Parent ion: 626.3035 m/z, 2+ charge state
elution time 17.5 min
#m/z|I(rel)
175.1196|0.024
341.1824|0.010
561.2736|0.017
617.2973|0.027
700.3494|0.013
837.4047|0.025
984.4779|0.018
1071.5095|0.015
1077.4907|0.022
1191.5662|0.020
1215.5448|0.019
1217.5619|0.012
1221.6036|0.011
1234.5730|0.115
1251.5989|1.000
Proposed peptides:
1. YSFHRGNSQR - 0.60
Explained peaks:
1251.5989 → precursor
617.2973 → precursor-H2O++
837.4047 → y7-NH3
175.1196 → y1
1077.4907 → b9
984.4779 → y8-NH3
561.2736 → y5
1071.5095 → y9-NH3
700.3494 → y6-NH3

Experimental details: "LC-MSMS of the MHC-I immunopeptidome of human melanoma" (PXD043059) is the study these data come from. The material is from Homo sapiens. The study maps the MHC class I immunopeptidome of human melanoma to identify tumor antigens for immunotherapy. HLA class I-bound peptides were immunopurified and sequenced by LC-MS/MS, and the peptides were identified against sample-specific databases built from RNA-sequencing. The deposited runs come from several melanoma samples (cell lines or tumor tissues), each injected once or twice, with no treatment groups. The sample: extract: MHC class I immunoprecipitated peptides. Was there a digestion step? No, the peptides were measured without protease treatment. Spectra were acquired on orbitrap.